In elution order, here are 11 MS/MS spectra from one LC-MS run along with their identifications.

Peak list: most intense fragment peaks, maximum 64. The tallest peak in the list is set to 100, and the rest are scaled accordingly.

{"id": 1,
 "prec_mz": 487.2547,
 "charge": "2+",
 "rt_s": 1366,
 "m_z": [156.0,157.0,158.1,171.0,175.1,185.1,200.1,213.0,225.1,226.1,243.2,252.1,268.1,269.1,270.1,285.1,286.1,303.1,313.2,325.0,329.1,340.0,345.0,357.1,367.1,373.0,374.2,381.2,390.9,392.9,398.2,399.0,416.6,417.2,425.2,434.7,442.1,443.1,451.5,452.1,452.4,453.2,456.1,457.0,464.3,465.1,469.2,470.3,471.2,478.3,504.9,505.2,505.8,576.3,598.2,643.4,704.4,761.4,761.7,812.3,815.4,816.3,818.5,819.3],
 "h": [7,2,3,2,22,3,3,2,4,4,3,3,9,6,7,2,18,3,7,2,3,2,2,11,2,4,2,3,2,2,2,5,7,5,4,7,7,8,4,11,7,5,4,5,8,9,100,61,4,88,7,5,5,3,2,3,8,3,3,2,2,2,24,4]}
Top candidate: [+304.2071]-AEAQGGH
Assignment confidence: 99%
Mods: a TMTpro tag on the N-terminus
Bonds covered: 6 of 6
Precursor neutral mass: 972.495 Da
What each peak is:
* 156.0 = y_1 +H
* 270.1 = y_3 +GG
* 398.2 = y_4 +Q
* 469.2 = y_5 +A
* 598.2 = y_6 +E
* 505.2 = b_2 +[+304.2071]-AE
* 576.3 = b_3 +A
* 704.4 = b_4 +Q
* 761.4 = b_5 +G
* 818.5 = b_6 +G
* 252.1 = y_3-H2O
* 381.2 = y_4-NH3
* 452.1 = y_5-NH3
* 478.3 = prec-H2O++
* 819.3 = b_6 M+1

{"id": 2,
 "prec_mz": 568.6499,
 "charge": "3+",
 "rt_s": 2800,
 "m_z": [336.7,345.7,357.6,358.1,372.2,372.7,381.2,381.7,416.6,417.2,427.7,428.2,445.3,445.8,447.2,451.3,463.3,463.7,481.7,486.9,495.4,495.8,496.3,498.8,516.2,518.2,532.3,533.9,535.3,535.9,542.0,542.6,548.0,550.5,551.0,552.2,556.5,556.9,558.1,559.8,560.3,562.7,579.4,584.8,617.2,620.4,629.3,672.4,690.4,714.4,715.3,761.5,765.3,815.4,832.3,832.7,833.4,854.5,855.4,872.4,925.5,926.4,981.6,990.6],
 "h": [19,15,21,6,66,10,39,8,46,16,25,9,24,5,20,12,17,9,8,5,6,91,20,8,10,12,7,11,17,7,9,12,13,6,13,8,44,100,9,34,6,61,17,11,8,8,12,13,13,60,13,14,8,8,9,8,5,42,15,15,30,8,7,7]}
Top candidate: [+304.2071]-GVAGTAAGTPVAGTGGR
Assignment confidence: 99%
Mods: a TMTpro tag on the N-terminus
Bonds covered: 10 of 16
Precursor neutral mass: 1702.928 Da
What each peak is:
* 447.2 = y_5
* 518.2 = y_6 +A
* 617.2 = y_7 +V
* 714.4 = y_8 +P
* 357.6 = y_8++
* 815.4 = y_9 +T
* 872.4 = y_10 +G
* 532.3 = b_3 +[+304.2071]-GVA
* 690.4 = b_5 +GT
* 761.5 = b_6 +A
* 832.3 = b_7 +A
* 445.3 = b_8++ +G
* 990.6 = b_9 +T
* 495.8 = b_9++
* 629.3 = b_12++ +PVA
* 765.3 = b_16++
* 498.8 = y_12-H2O++
* 486.9 = b_9-H2O++
* 562.7 = prec-H2O+++
* 715.3 = y_8 M+1

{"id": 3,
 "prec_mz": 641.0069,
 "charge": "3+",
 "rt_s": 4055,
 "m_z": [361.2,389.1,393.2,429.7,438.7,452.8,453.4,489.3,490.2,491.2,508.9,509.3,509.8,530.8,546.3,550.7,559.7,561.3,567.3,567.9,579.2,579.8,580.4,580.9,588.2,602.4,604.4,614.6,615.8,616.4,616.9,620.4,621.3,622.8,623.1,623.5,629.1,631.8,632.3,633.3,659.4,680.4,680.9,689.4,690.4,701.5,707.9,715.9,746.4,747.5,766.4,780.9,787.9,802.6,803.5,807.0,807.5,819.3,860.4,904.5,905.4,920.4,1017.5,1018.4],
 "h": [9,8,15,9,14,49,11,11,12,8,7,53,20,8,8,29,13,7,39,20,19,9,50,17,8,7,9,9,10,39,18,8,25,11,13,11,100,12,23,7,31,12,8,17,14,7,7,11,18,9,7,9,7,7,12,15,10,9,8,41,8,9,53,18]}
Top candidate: [+304.2071]-ALGISGTPTSQDGAWR
Assignment confidence: 99%
Mods: a TMTpro tag on the N-terminus
Bonds covered: 9 of 15
Precursor neutral mass: 1919.999 Da
What each peak is:
* 361.2 = y_2 +WR
* 604.4 = y_5 +DGA
* 819.3 = y_7 +SQ
* 920.4 = y_8 +T
* 1017.5 = y_9 +P
* 509.3 = y_9++
* 559.7 = y_10++ +T
* 588.2 = y_11++ +G
* 631.8 = y_12++ +S
* 546.3 = b_3 +[+304.2071]-ALG
* 746.4 = b_5 +IS
* 803.5 = b_6 +G
* 904.5 = b_7 +T
* 780.9 = b_14++
* 489.3 = y_4 or b_2
* 659.4 = b_4 or b_11++
* 747.5 = b_5 M+1
* 905.4 = b_7 M+1
* 1018.4 = y_9 M+1

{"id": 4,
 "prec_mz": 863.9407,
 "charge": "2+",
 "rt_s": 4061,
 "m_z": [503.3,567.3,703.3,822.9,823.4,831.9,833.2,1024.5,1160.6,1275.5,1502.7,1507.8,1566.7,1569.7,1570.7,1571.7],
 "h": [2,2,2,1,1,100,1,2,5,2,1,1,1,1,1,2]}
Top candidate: [+304.2071]-M[+15.9949]DLTNESWGVVR
Assignment confidence: 90%
Mods: a TMTpro tag on the N-terminus and oxidation on M1
Bonds covered: 2 of 11
Precursor neutral mass: 1725.867 Da
What each peak is:
* 1160.6 = y_10
* 1024.5 = b_6

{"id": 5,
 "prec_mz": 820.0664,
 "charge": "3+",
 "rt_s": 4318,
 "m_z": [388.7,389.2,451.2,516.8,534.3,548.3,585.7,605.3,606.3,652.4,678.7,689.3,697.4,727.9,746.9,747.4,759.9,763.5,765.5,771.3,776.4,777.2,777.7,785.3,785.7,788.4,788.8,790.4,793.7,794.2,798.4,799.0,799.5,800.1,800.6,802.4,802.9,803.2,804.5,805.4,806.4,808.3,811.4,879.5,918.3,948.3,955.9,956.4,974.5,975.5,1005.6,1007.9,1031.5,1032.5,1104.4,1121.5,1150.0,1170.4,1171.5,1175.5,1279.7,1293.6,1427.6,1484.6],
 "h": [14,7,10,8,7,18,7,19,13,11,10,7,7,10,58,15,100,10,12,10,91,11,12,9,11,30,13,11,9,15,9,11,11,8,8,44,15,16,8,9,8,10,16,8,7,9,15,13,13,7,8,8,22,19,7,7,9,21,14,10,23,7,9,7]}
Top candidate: [+304.2071]-GEDC[+57.0215]LSFGWAGPTPPHAAQR
Assignment confidence: 90%
Mods: a TMTpro tag on the N-terminus and carbamidomethylation on C4
Bonds covered: 7 of 19
Precursor neutral mass: 2457.177 Da
What each peak is:
* 776.4 = y_7
* 388.7 = y_7++
* 974.5 = y_9 +PT
* 1031.5 = y_10 +G
* 746.9 = y_14++
* 790.4 = y_15++ +S
* 879.5 = b_5
* 1170.4 = b_8 +SFG
* 585.7 = b_8++
* 1427.6 = b_10 +WA
* 1484.6 = b_11 +G
* 1007.9 = b_16++
* 948.3 = b_6-H2O
* 1171.5 = b_8 M+1

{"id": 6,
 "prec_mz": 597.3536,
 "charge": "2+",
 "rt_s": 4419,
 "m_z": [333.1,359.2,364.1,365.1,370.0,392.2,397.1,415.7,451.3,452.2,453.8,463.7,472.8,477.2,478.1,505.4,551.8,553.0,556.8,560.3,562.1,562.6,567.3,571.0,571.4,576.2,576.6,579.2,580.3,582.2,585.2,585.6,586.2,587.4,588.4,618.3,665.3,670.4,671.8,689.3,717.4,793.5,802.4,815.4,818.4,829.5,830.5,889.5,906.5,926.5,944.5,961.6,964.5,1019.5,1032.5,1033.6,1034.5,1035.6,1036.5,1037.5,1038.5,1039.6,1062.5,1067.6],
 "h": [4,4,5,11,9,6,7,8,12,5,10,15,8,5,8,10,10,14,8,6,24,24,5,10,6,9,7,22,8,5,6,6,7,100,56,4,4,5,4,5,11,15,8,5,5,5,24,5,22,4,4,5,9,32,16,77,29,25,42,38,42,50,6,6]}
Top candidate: [+304.2071]-SLC[+57.0215]QLLR
Assignment confidence: 90%
Mods: a TMTpro tag on the N-terminus and carbamidomethylation on C3
Bonds covered: 6 of 6
Precursor neutral mass: 1192.693 Da
What each peak is:
* 689.3 = y_5
* 802.4 = y_6 +L
* 392.2 = b_1 +[+304.2071]-S
* 505.4 = b_2 +L
* 665.3 = b_3 +C[+57.0215]
* 793.5 = b_4 +Q
* 906.5 = b_5 +L
* 1019.5 = b_6 +L
* 889.5 = b_5-NH3
* 477.2 = a_2

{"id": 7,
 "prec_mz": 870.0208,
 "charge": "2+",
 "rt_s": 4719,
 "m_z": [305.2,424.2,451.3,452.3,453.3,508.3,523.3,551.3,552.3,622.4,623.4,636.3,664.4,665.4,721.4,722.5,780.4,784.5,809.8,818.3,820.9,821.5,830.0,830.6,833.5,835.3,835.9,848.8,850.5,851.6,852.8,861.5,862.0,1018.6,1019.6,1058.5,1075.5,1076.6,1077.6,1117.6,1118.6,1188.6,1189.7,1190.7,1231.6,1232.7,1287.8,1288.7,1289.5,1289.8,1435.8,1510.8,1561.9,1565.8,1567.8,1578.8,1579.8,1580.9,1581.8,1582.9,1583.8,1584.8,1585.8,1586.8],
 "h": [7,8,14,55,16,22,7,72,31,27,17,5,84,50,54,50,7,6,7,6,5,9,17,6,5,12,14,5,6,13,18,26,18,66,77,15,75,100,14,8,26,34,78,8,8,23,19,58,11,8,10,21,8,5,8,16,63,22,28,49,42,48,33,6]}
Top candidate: [+304.2071]-FVLGPAEVNGK[+304.2071]
Assignment confidence: 99%
Mods: a TMTpro tag on the N-terminus and a TMTpro tag on K11
Bonds covered: 8 of 10
Precursor neutral mass: 1738.027 Da
What each peak is:
* 451.3 = y_1 +K[+304.2071]
* 508.3 = y_2 +G
* 622.4 = y_3 +N
* 850.5 = y_5 +EV
* 1018.6 = y_7 +PA
* 1075.5 = y_8 +G
* 1188.6 = y_9 +L
* 1287.8 = y_10 +V
* 452.3 = b_1 +[+304.2071]-F
* 551.3 = b_2 +V
* 664.4 = b_3 +L
* 1117.6 = b_8
* 1231.6 = b_9 +N
* 1288.7 = b_10 +G
* 833.5 = y_5-NH3
* 1058.5 = y_8-NH3
* 424.2 = a_1
* 523.3 = a_2
* 636.3 = a_3
* 721.4 = y_4 or b_4
* 862.0 = prec-NH3++
* 453.3 = b_1 M+1
* 552.3 = b_2 M+1

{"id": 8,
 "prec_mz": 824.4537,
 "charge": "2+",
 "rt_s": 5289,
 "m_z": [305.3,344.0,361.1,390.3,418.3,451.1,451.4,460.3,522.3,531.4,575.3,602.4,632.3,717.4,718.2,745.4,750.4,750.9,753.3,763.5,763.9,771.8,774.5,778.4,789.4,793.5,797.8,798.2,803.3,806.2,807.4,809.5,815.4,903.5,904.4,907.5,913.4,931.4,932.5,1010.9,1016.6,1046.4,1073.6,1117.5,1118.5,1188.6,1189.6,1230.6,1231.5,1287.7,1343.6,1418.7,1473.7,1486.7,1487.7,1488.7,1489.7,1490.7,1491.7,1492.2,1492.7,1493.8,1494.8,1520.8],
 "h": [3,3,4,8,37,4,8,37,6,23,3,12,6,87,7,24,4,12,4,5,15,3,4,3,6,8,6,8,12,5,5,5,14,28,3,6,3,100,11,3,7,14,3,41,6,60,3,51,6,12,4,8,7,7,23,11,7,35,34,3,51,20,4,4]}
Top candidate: [+304.2071]-LIADGELGDVWR
Assignment confidence: 99%
Mods: a TMTpro tag on the N-terminus
Bonds covered: 11 of 11
Precursor neutral mass: 1646.893 Da
What each peak is:
* 361.1 = y_2 +WR
* 460.3 = y_3 +V
* 575.3 = y_4 +D
* 632.3 = y_5 +G
* 745.4 = y_6 +L
* 931.4 = y_8 +GE
* 1046.4 = y_9 +D
* 1117.5 = y_10 +A
* 1230.6 = y_11 +I
* 418.3 = b_1 +[+304.2071]-L
* 531.4 = b_2 +I
* 602.4 = b_3 +A
* 717.4 = b_4 +D
* 774.5 = b_5 +G
* 903.5 = b_6 +E
* 1016.6 = b_7 +L
* 1073.6 = b_8 +G
* 1188.6 = b_9 +D
* 1287.7 = b_10 +V
* 1473.7 = b_11 +W
* 913.4 = y_8-H2O
* 390.3 = a_1
* 815.4 = prec-H2O++
* 904.4 = b_6 M+1
* 932.5 = y_8 M+1
* 1118.5 = y_10 M+1
* 1189.6 = b_9 M+1
* 1231.5 = y_11 M+1

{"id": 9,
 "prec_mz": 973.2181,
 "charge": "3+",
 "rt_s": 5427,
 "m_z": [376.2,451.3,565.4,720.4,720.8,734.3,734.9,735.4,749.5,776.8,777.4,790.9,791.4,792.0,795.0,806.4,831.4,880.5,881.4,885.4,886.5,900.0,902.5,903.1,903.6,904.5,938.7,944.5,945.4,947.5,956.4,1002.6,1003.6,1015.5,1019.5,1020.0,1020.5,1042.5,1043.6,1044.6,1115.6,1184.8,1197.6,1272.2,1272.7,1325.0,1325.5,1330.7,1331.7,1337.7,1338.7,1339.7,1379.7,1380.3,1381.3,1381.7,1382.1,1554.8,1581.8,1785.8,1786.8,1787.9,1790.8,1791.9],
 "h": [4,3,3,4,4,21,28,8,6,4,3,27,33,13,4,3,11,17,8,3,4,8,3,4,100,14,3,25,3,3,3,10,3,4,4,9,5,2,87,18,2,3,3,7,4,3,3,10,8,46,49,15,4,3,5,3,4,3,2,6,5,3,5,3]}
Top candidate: [+304.2071]-APLAGTVTSVEHIPGGFVPAFNK[+304.2071]
Assignment confidence: 90%
Mods: a TMTpro tag on the N-terminus and a TMTpro tag on K23
Bonds covered: 9 of 22
Precursor neutral mass: 2916.632 Da
What each peak is:
* 451.3 = y_1 +K[+304.2071]
* 565.4 = y_2 +N
* 880.5 = y_5 +PAF
* 1337.7 = y_10
* 1002.6 = y_16++
* 376.2 = b_1 +[+304.2071]-A
* 1015.5 = b_8
* 1330.7 = b_11 +SVE
* 734.9 = b_12++ +H
* 791.4 = b_13++ +I
* 1020.0 = b_18++
* 886.5 = a_7
* 881.4 = y_5 M+1
* 1331.7 = b_11 M+1
* 1338.7 = y_10 M+1

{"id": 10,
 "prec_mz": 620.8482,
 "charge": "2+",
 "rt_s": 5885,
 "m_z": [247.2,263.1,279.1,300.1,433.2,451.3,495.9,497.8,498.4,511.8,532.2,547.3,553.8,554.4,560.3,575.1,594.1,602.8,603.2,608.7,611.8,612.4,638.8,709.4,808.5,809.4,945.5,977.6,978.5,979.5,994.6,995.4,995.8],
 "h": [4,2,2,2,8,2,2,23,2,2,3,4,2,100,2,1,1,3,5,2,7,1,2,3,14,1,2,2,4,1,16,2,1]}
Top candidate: [+304.2071]-LAGYVWLD
Assignment confidence: 90%
Mods: a TMTpro tag on the N-terminus
Bonds covered: 3 of 7
Precursor neutral mass: 1239.682 Da
What each peak is:
* 247.2 = y_2 +LD
* 433.2 = y_3 +W
* 532.2 = y_4 +V
* 709.4 = b_4
* 808.5 = b_5 +V
* 994.6 = b_6 +W
* 611.8 = prec-H2O++
* 809.4 = b_5 M+1
* 995.4 = b_6 M+1

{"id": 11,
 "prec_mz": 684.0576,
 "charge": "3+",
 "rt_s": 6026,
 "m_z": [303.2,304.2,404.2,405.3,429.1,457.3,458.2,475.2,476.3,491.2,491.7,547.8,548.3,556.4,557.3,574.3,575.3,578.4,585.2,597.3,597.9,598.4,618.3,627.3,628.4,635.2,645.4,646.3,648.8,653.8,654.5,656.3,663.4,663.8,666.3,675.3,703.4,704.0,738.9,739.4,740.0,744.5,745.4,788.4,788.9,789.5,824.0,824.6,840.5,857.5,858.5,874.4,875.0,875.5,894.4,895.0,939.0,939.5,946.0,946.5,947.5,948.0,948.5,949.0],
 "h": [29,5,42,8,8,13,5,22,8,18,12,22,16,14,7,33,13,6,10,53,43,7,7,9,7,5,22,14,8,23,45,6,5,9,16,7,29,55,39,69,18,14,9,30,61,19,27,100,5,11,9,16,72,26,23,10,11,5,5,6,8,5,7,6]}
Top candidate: [+304.2071]-FGTGENALVLVAVATGAR
Assignment confidence: 90%
Mods: a TMTpro tag on the N-terminus
Bonds covered: 7 of 17
Precursor neutral mass: 2049.151 Da
What each peak is:
* 303.2 = y_3 +GAR
* 404.2 = y_4 +T
* 475.2 = y_5 +A
* 574.3 = y_6 +V
* 645.4 = y_7 +A
* 744.5 = y_8 +V
* 857.5 = y_9 +L
* 597.3 = b_9++
* 653.8 = b_10++ +L
* 703.4 = b_11++ +V
* 739.4 = b_12++ +A
* 788.9 = b_13++ +V
* 824.0 = b_14++ +A
* 875.0 = b_15++ +T
* 457.3 = y_5-H2O
* 556.4 = y_6-H2O
* 627.3 = y_7-H2O
* 840.5 = y_9-NH3
* 491.2 = b_2-H2O or b_7++
* 405.3 = y_4 M+1
* 458.2 = y_5-H2O M+1
* 476.3 = y_5 M+1
* 575.3 = y_6 M+1

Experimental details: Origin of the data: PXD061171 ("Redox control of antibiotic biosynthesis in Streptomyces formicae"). Biological source: Streptomyces formicae. Sample details: material: whole-cell biomass; medium: SFM agar; time: 5 days growth. Proteins were cut into peptides with trypsin. MS/MS on Orbitrap Eclipse, fragmentation by CID. Fragment m/z values are accurate only to about 0.5.